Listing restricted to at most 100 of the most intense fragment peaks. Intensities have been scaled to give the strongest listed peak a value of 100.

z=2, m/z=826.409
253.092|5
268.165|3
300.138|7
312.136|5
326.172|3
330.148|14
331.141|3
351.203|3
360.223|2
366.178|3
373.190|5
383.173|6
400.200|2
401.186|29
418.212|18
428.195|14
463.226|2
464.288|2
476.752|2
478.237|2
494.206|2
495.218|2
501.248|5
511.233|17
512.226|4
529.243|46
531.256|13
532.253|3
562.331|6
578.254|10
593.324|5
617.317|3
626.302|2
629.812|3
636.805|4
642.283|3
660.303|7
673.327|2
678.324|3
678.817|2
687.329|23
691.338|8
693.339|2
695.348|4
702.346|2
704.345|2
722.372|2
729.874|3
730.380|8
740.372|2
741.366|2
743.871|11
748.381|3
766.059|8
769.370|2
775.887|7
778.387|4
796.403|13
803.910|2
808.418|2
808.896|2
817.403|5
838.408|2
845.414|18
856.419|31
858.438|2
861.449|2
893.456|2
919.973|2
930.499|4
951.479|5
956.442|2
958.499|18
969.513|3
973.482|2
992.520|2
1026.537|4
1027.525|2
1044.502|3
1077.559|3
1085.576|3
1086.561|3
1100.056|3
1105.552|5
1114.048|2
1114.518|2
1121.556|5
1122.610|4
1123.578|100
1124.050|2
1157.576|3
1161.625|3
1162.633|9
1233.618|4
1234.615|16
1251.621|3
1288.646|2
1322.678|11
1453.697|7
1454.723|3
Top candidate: TPMAQPGLPVEHDLF
ID confidence: 99%
Modifications: none; Molecular formula: C75H114N18O22S; Calculated monoisotopic mass: 1650.8076 Da; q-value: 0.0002; Protein: Myo-inositol-1-phosphate synthase (MXAN_0452, Q1DF51); Residues: 395-409; Observed mass: 1650.803 Da; Cleavage: one end was not made by the enzyme
Fragment ions: {"253.092": "internal-HD", "268.165": "internal-PGL", "300.138": "internal-PMA", "312.136": "b3-H2O", "326.172": "internal-PVE", "330.148": "b3", "331.141": "internal-MAQ", "366.178": "internal-VEH", "373.190": "a4", "383.173": "b4-H2O", "401.186": "b4", "428.195": "internal-PMAQ", "464.288": "internal-PGLPV", "495.218": "internal-EHDL", "501.248": "a5", "511.233": "b5-H2O", "529.243": "b5", "531.256": "y4", "578.254": "internal-PVEHD", "617.317": "y11-H2O++", "626.302": "b6", "629.812": "b12++", "642.283": "y5-H2O", "660.303": "y5", "678.324": "b13-H2O++", "678.817": "b13-NH3++", "687.329": "b13++", "691.338": "internal-PVEHDL", "743.871": "b14++", "775.887": "y14++", "778.387": "b8-H2O", "796.403": "b8", "817.403": "precursor-H2O++", "838.408": "y7-H2O", "856.419": "y7", "893.456": "b9", "969.513": "y8", "992.520": "b10", "1026.537": "y9", "1121.556": "b11", "1123.578": "y10", "1233.618": "y11-H2O", "1234.615": "y11-NH3", "1322.678": "y12"}

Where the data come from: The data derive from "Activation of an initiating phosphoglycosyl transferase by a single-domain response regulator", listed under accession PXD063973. The biological source of the sample is Myxococcus xanthus DK 1622. The sample: strain: DK1622 background; material: cells. Digestion: trypsin. Data were collected with HCD fragmentation on Orbitrap Exploris 480.